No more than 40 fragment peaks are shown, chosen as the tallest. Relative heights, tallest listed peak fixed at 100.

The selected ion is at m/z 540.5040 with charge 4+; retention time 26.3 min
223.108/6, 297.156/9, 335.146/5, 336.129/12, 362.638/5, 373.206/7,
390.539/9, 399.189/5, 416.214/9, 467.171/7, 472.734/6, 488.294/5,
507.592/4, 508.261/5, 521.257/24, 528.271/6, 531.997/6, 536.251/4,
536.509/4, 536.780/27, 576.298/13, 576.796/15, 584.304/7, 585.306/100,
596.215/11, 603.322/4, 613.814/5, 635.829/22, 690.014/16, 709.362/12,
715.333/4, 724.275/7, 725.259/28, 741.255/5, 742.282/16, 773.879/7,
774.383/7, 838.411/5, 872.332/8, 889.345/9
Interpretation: QSHMEEFTPPSREDRNAK, 90%
Mods: none; Elemental formula: C89H139N29O32S; Calculated mass: 2157.9862 Da; Matched intensity: 75%; Bonds covered: 8 of 17; Precursor neutral mass: 2157.987 Da; Order not fixed by the main ion series: Q1-M4, P10-E13, R15-K18
Assigned peaks:
m/z 488.29: y4
m/z 603.32: y5
m/z 536.78: y9++
m/z 585.31: y10++
m/z 390.54: y10+++
m/z 635.83: y11++
m/z 709.36: y12++
m/z 773.88: y13++
m/z 838.41: y14++
m/z 742.28: b6
m/z 889.35: b7
m/z 715.33: y6-NH3
m/z 528.27: y9-NH3++
m/z 576.30: y10-H2O++
m/z 576.80: y10-NH3++
m/z 335.15: b3-H2O
m/z 336.13: b3-NH3
m/z 467.17: b4-NH3
m/z 596.22: b5-NH3
m/z 724.28: b6-H2O
m/z 725.26: b6-NH3
m/z 362.64: b6-H2O++
m/z 872.33: b7-NH3
m/z 536.25: precursor-NH3++++
m/z 774.38: y13++ 13C

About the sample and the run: The sample comes from Homo sapiens. Sample details: strain: U2OS; treatment: hydroxyurea; time: 24 h; extract: His10-SUMO-2 conjugate purification (denaturing). Peptides were generated by digestion with trypsin. Fragmentation was carried out by HCD.